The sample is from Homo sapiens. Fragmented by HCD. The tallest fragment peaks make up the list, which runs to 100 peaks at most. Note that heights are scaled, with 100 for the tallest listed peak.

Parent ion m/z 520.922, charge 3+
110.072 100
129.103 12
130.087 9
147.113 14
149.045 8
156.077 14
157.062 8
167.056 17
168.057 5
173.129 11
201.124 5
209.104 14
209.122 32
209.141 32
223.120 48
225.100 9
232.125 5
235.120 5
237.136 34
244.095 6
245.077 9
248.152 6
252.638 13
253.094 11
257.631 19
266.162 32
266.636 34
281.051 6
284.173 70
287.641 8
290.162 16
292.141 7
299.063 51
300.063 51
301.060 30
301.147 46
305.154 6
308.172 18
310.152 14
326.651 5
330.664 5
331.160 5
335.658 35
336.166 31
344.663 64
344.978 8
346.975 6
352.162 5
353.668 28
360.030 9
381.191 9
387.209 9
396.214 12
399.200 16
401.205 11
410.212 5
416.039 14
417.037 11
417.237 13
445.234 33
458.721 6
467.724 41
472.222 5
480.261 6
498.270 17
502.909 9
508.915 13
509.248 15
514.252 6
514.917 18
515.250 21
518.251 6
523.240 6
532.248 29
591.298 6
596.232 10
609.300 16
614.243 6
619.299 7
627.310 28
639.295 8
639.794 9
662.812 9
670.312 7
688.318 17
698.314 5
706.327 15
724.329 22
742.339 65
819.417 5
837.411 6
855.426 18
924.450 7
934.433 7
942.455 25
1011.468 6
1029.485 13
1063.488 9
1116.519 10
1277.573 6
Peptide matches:
  HVAHSSSLDEVDHK - 99%
Modified residues: none
Chemical formula: C65H101N21O24
Share of listed intensity explained: 71%
Cleavages seen: 12 of 13
Protein: Stromal interaction molecule 2 (STIM2, Q9P246)
Position in protein: 399-412
Organism: Homo sapiens
Precursor neutral mass: 1559.744 Da
What each peak is:
m/z 147.113: y1
m/z 284.173: y2
m/z 399.200: y3
m/z 498.270: y4
m/z 627.310: y5
m/z 742.339: y6
m/z 855.426: y7
m/z 942.455: y8
m/z 1029.485: y9
m/z 515.250: y9^2
m/z 1116.519: y10
m/z 662.812: y12^2
m/z 237.136: b2
m/z 308.172: b3
m/z 445.234: b4
m/z 223.120: b4^2
m/z 266.636: b5^2
m/z 619.299: b6
m/z 310.152: b6^2
m/z 706.327: b7
m/z 353.668: b7^2
m/z 819.417: b8
m/z 410.212: b8^2
m/z 934.433: b9
m/z 467.724: b9^2
m/z 1063.488: b10
m/z 532.248: b10^2
m/z 1277.573: b12
m/z 639.295: b12^2
m/z 129.103: y1-H2O
m/z 130.087: y1-NH3
m/z 266.162: y2-H2O
m/z 381.191: y3-H2O
m/z 480.261: y4-H2O
m/z 609.300: y5-H2O
m/z 305.154: y5-H2O^2
m/z 724.329: y6-H2O
m/z 837.411: y7-H2O
m/z 924.450: y8-H2O
m/z 1011.468: y9-H2O
m/z 290.162: b3-H2O
m/z 514.252: b5-H2O
m/z 257.631: b5-H2O^2
m/z 301.147: b6-H2O^2
m/z 688.318: b7-H2O
m/z 344.663: b7-H2O^2
m/z 401.205: b8-H2O^2
m/z 458.721: b9-H2O^2
m/z 523.240: b10-H2O^2
m/z 209.141: a2
m/z 417.237: a4
m/z 514.917: precursor-H2O^3
m/z 173.129: int. SL-CO
m/z 201.124: int. SL
m/z 209.104: int. AH
m/z 225.100: int. HS
m/z 245.077: int. DE
m/z 253.094: int. DH
m/z 352.162: int. VDH
m/z 110.072: H immonium
m/z 639.794: b12^2 isotope